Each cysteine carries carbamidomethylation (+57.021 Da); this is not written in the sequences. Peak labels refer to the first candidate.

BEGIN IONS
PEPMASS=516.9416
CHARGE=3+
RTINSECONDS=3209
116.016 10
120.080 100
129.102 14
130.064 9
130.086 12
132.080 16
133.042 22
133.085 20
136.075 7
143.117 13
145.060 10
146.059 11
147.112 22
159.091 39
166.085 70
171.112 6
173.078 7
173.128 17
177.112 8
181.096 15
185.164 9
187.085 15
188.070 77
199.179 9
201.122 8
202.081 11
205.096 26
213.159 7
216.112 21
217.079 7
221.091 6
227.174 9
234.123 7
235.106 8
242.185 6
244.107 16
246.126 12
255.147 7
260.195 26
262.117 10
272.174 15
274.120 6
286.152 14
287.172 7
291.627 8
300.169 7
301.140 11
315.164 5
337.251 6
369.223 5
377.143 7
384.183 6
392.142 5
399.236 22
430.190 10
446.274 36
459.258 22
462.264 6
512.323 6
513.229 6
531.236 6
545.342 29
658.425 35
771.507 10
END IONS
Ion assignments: 147.112 (y1+), 260.195 (y2+), 446.274 (y3+), 545.342 (y4+), 658.425 (y5+), 771.507 (y6+), 145.060 (b2+), 202.081 (b3+), 315.164 (b4+), 430.190 (b5+), 531.236 (b6+), 129.102 (y1-H2O+), 130.086 (y1-NH3+), 242.185 (y2-H2O+), 513.229 (b6-H2O+), 399.236 (int(LVW)), 512.323 (int(ILVW)), 133.042 (C(cam) immonium), 159.091 (W immonium)
Proposed sequence: SGGLDTSCILVWLK [99%]
Modifications: only the fixed ones
Calculated monoisotopic mass: 1547.8018 Da
Backbone bonds with an ion: 11 of 13
Precursor neutral mass: 1547.803 Da
Cleavage: one end was not made by the enzyme

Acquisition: Digest: trypsin. Spectra were acquired by HCD fragmentation.